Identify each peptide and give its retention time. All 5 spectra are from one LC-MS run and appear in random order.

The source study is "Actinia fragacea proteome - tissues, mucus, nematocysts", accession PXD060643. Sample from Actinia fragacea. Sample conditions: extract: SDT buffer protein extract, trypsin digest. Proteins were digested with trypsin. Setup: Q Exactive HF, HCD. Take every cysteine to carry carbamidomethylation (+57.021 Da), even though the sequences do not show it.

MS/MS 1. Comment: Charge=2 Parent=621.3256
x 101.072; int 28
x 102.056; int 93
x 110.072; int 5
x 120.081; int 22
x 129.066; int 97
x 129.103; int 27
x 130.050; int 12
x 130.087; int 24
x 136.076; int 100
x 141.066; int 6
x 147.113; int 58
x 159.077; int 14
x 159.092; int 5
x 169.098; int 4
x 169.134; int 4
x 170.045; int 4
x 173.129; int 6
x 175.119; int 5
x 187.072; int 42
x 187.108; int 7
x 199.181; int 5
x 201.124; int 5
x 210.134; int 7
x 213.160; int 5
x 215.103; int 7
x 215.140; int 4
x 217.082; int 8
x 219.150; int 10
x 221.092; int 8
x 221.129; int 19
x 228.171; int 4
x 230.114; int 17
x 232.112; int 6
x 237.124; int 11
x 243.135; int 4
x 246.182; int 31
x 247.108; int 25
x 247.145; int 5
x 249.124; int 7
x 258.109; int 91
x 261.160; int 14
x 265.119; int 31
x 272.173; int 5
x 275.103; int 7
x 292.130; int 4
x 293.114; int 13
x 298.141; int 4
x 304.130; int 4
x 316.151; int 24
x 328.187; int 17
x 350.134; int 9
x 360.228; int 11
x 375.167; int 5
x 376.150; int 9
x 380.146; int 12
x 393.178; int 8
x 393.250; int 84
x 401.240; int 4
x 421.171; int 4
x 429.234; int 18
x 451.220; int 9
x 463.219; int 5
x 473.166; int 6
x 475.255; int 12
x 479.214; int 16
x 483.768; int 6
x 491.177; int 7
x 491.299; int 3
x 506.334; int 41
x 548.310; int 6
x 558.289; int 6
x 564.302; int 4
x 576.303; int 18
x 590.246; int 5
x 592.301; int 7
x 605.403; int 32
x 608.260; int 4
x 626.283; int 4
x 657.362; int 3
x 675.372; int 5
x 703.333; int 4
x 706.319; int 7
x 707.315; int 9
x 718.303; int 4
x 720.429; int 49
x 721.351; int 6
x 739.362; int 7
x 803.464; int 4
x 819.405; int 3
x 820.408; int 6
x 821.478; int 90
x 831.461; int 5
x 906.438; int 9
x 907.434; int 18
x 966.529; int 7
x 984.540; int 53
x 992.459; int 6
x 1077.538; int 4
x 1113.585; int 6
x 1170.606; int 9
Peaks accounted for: 147.11 y(1)+ | 246.18 y(2)+ | 393.25 y(3)+ | 506.33 y(4)+ | 605.40 y(5)+ | 720.43 y(6)+ | 821.48 y(7)+ | 984.54 y(8)+ | 1113.59 y(9)+ | 1170.61 y(10)+ | 129.07 b(2)+ | 258.11 b(3)+ | 421.17 b(4)+ | 129.10 y(1)-H2O+ | 130.09 y(1)-NH3+ | 228.17 y(2)-H2O+ | 803.46 y(7)-H2O+ | 966.53 y(8)-H2O+ | 483.77 y(8)-H2O++ | 718.30 b(7)-H2O+ | 101.07 a(2)+ | 230.11 a(3)+ | 393.18 a(4)+ | 159.08 int. GE-CO | 187.07 int. GE | 187.11 int. DV-CO | 213.16 int. VI | 215.10 int. DV | 217.08 int. TD | 219.15 int. FV-CO | 237.12 int. YT-CO | 247.11 int. YT-H2O | 247.15 int. FV | 261.16 int. IF | 265.12 int. YT | 275.10 int. EY-H2O | 293.11 int. EY | 298.14 int. TDV-H2O | 316.15 int. TDV | 328.19 int. DVI | 350.13 int. GEY | 360.23 int. VIF | 380.15 int. YTD | 429.23 int. TDVI | 475.26 int. DVIF | 479.21 int. YTDV | 102.06 immonium E | 120.08 immonium F | 136.08 immonium Y
Best hit: AGEYTDVIFVK
Confidence: 0.99
RT: 50.3 min

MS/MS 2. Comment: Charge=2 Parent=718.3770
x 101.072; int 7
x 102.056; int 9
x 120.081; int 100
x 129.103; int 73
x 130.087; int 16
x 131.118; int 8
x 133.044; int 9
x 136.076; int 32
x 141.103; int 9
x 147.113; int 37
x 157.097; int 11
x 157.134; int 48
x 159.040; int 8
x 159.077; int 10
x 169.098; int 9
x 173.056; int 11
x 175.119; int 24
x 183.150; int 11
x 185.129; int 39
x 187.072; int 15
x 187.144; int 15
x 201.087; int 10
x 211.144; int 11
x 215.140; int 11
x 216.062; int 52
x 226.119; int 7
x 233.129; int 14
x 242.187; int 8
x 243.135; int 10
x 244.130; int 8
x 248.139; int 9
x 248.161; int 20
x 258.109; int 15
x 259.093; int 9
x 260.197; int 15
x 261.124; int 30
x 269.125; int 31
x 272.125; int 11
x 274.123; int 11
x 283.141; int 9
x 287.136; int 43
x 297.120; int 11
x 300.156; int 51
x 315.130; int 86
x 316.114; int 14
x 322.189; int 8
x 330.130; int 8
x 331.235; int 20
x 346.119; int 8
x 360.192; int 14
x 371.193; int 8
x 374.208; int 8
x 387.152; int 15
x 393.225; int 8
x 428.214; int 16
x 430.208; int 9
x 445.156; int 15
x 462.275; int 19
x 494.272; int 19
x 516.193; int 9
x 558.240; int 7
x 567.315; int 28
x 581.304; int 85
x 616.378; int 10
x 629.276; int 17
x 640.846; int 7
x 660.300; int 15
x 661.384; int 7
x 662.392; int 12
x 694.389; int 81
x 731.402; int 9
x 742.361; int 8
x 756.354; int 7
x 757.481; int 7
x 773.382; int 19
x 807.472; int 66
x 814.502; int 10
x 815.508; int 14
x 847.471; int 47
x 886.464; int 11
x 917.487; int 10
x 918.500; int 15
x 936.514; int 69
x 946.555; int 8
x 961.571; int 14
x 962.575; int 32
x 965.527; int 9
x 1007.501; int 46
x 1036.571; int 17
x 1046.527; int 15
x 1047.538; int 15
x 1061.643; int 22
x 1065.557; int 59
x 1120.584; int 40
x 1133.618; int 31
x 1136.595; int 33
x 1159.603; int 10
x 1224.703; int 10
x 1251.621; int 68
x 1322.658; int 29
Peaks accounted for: 175.12 y(1)+ | 322.19 y(2)+ | 393.23 y(3)+ | 494.27 y(4)+ | 581.30 y(5)+ | 694.39 y(6)+ | 807.47 y(7)+ | 936.51 y(8)+ | 1065.56 y(9)+ | 1136.60 y(10)+ | 1251.62 y(11)+ | 1322.66 y(12)+ | 185.13 b(2)+ | 300.16 b(3)+ | 371.19 b(4)+ | 629.28 b(6)+ | 742.36 b(7)+ | 918.50 y(8)-H2O+ | 1047.54 y(9)-H2O+ | 157.13 a(2)+ | 258.11 int. ADA | 316.11 int. DAE | 330.13 int. AEE | 387.15 int. ADAE | 445.16 int. DAEE | 102.06 immonium E | 120.08 immonium F
Best hit: IADAEELLSTAFR
Confidence: 0.99
RT: 71.2 min

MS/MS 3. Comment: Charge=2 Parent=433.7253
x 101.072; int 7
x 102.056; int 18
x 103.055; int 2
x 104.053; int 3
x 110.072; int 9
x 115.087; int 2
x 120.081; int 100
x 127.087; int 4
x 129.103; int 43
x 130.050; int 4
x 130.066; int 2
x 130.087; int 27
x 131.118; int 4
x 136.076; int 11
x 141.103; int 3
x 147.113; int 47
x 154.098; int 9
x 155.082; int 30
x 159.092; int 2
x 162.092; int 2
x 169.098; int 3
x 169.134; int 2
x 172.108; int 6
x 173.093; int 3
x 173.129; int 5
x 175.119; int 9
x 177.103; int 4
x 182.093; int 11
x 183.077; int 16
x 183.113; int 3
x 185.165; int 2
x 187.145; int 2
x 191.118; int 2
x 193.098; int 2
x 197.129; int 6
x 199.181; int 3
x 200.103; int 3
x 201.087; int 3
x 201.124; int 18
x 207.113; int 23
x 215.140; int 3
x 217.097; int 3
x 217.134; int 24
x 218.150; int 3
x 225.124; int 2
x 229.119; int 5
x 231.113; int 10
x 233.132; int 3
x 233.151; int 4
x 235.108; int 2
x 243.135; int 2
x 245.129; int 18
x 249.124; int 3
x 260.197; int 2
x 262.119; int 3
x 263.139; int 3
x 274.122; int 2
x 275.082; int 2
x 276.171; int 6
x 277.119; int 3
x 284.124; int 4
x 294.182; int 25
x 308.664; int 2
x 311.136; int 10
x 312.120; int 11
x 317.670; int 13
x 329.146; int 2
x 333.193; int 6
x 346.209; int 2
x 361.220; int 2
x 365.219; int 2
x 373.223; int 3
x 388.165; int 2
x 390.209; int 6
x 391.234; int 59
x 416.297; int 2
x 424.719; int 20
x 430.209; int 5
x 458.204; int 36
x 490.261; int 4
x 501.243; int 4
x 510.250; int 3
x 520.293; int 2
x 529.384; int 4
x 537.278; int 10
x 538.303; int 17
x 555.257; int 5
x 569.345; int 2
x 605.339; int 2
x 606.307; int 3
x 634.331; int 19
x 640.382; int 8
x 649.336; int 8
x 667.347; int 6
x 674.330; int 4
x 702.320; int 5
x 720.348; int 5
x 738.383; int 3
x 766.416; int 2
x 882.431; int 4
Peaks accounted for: 147.11 y(1)+ | 294.18 y(2)+ | 391.23 y(3)+ | 538.30 y(4)+ | 667.35 y(5)+ | 738.38 y(6)+ | 200.10 b(2)+ | 329.15 b(3)+ | 129.10 y(1)-H2O+ | 130.09 y(1)-NH3+ | 276.17 y(2)-H2O+ | 373.22 y(3)-H2O+ | 520.29 y(4)-H2O+ | 649.34 y(5)-H2O+ | 182.09 b(2)-H2O+ | 183.08 b(2)-NH3+ | 311.14 b(3)-H2O+ | 312.12 b(3)-NH3+ | 458.20 b(4)-H2O+ | 555.26 b(5)-H2O+ | 702.32 b(6)-H2O+ | 101.07 a(1)+ | 172.11 a(2)+ | 424.72 precursor-H2O++ | 173.09 int. AE-CO | 201.09 int. AE | 217.13 int. FP-CO | 245.13 int. FP | 249.12 int. EF-CO | 277.12 int. EF | 102.06 immonium E | 120.08 immonium F
Best hit: QAEFPFK
Confidence: 0.99
RT: 34.8 min

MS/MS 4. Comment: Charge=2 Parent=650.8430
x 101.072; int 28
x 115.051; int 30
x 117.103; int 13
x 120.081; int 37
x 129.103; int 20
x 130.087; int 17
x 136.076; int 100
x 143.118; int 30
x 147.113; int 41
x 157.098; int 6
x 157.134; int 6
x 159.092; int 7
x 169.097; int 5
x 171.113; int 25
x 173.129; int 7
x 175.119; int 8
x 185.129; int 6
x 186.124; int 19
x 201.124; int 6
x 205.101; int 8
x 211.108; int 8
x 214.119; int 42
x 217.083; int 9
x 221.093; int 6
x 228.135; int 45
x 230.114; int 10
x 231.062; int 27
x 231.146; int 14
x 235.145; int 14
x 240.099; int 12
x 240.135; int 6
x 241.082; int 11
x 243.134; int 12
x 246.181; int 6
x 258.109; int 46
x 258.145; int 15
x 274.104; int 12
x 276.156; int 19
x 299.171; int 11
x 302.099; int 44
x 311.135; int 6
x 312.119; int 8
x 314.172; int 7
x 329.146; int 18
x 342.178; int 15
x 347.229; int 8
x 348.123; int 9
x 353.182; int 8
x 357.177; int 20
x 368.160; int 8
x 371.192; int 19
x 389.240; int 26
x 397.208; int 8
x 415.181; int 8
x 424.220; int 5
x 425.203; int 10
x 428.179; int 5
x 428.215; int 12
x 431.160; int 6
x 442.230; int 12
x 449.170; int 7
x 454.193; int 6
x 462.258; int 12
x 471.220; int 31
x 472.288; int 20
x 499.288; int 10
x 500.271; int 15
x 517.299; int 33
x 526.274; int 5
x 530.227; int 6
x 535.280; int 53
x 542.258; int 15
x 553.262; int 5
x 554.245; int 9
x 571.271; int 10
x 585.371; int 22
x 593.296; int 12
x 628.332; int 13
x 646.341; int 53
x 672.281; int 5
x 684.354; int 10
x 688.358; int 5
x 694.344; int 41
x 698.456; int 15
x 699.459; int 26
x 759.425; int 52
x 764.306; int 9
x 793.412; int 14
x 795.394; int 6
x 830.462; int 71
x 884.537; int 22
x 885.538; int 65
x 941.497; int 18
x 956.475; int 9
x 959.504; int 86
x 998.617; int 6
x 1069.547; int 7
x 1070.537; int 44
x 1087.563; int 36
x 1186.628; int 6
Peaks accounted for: 147.11 y(1)+ | 276.16 y(2)+ | 389.24 y(3)+ | 517.30 y(4)+ | 646.34 y(5)+ | 759.43 y(6)+ | 830.46 y(7)+ | 959.50 y(8)+ | 1087.56 y(9)+ | 1186.63 y(10)+ | 115.05 b(1)+ | 214.12 b(2)+ | 342.18 b(3)+ | 471.22 b(4)+ | 542.26 b(5)+ | 129.10 y(1)-H2O+ | 130.09 y(1)-NH3+ | 258.15 y(2)-H2O+ | 499.29 y(4)-H2O+ | 500.27 y(4)-NH3+ | 628.33 y(5)-H2O+ | 941.50 y(8)-H2O+ | 1069.55 y(9)-H2O+ | 1070.54 y(9)-NH3+ | 535.28 y(9)-H2O++ | 454.19 b(4)-NH3+ | 186.12 a(2)+ | 157.13 int. AL-CO | 185.13 int. AL | 228.14 int. VQ | 230.11 int. QE-CO | 240.10 int. QE-H2O | 243.13 int. LE | 258.11 int. QE | 311.14 int. QEA-H2O | 314.17 int. EAL | 329.15 int. QEA | 353.18 int. LEQ-H2O | 357.18 int. VQE | 371.19 int. LEQ | 428.22 int. VQEA | 442.23 int. QEAL | 101.07 immonium Q
Best hit: [+43.0058]-AVQEALEQLEK
Confidence: 0.90
RT: 75.6 min

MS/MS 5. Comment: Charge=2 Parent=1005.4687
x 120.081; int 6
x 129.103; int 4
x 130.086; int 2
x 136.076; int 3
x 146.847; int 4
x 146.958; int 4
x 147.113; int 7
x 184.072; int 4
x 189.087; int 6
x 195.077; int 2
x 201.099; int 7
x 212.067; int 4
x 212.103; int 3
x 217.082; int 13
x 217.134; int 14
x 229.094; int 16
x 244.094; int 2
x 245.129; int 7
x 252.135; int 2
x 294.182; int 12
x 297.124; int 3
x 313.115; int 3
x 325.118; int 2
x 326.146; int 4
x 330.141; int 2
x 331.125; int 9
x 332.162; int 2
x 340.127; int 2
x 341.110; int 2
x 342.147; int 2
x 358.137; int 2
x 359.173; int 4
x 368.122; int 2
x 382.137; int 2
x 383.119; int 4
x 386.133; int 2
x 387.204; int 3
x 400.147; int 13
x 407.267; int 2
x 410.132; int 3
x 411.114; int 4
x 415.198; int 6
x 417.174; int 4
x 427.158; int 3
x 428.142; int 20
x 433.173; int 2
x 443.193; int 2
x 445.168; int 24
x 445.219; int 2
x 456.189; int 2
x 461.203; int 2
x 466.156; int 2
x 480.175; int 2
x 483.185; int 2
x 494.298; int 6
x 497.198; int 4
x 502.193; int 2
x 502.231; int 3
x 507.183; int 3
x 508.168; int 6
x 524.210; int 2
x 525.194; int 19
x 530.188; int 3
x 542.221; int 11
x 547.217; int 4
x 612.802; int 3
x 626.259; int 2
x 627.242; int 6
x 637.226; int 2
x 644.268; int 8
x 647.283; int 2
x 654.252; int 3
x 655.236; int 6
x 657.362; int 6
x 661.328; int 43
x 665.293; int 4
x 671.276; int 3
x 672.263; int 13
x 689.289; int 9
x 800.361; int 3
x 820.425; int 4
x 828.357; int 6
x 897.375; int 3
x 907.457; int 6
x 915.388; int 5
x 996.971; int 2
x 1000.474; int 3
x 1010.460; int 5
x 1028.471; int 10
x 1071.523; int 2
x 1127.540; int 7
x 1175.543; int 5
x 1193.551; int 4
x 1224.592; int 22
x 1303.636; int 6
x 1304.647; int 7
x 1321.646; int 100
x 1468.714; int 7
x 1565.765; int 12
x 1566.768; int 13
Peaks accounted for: 147.11 y(1)+ | 294.18 y(2)+ | 407.27 y(3)+ | 494.30 y(4)+ | 657.36 y(5)+ | 820.43 y(6)+ | 907.46 y(7)+ | 1127.54 y(9)+ | 1224.59 y(10)+ | 612.80 y(10)++ | 1321.65 y(11)+ | 661.33 y(11)++ | 1468.71 y(12)+ | 1565.77 y(13)+ | 217.08 b(2)+ | 331.13 b(3)+ | 445.17 b(4)+ | 542.22 b(5)+ | 689.29 b(6)+ | 129.10 y(1)-H2O+ | 130.09 y(1)-NH3+ | 1303.64 y(11)-H2O+ | 313.12 b(3)-H2O+ | 427.16 b(4)-H2O+ | 428.14 b(4)-NH3+ | 524.21 b(5)-H2O+ | 525.19 b(5)-NH3+ | 671.28 b(6)-H2O+ | 672.26 b(6)-NH3+ | 189.09 a(2)+ | 417.17 a(4)+ | 201.10 int. NN-CO | 212.10 int. NP | 217.13 int. PF-CO | 229.09 int. NN | 244.09 int. EN | 245.13 int. PF | 252.14 int. PPG | 326.15 int. NNP | 340.13 int. ENN-H2O | 358.14 int. ENN | 359.17 int. NPF | 415.20 int. PPGY | 502.23 int. PPGYS | 665.29 int. PPGYSY | 120.08 immonium F | 136.08 immonium Y | 1304.65 y(11)-H2O+ M+1 | 1566.77 y(13)+ M+1
Best hit: SENNPFPPGYSYYSIFK
Confidence: 0.99
RT: 70.8 min